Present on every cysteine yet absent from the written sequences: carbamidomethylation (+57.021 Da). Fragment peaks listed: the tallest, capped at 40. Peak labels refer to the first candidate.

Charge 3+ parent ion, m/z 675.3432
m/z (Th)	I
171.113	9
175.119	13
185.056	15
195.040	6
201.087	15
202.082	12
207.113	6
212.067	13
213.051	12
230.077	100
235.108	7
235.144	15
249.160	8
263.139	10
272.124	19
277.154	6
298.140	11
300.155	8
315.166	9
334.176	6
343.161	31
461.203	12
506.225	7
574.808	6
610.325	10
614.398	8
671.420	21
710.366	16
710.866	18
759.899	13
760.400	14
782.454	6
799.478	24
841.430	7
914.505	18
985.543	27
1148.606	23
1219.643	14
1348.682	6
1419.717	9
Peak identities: y1 +R = 175.12; y5 = 614.40; y6 +G = 671.42; y7 +Q = 799.48; y8 +D = 914.51; y9 +A = 985.54; y10 +Y = 1148.61; y10 2+ = 574.81; y11 +A = 1219.64; y11 2+ = 610.33; y12 +E = 1348.68; y13 +A = 1419.72; y13 2+ = 710.37; y14 2+ +V = 759.90; y15 2+ +Y = 841.43; b2 +DN = 230.08; b3 +L = 343.16; b4 +Y = 506.23; y7-NH3 = 782.45; b2-H2O = 212.07; b2-NH3 = 213.05; a2 = 202.08; a3 = 315.17; internal VA = 171.11; internal AE = 201.09; internal AY-CO = 207.11; internal AY = 235.11; internal YV-CO = 235.14; internal LY-CO = 249.16; internal YV = 263.14; internal AEA = 272.12; internal LY = 277.15; internal VAE = 300.16; internal YVA = 334.18; y13 2+ iso1 = 710.87; y14 2+ iso1 = 760.40
Best candidate: DNLYVAEAYADQGPTLKR, probability 99%
Mods: none
Calculated monoisotopic mass: 2023.0011 Da
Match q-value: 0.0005
From protein: Large ribosomal subunit protein uL22 (rplV, A3DJH7)
Residues: 81-98
Neutral mass: 2023.008 Da
Stretches of unproven order: D1-N2, P14-K17

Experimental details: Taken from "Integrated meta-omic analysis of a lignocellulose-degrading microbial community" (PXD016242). Conditions of this sample: organism: SEM1b microbial consortium (Ruminiclostridium thermocellum, Coprothermobacter proteolyticus, Methanothermobacter thermautotrophicus and others); material: cells from culture; medium: spruce cellulose medium; time: 13 h. Proteolysis: trypsin. Precursors were fragmented using HCD; instrument: Q Exactive.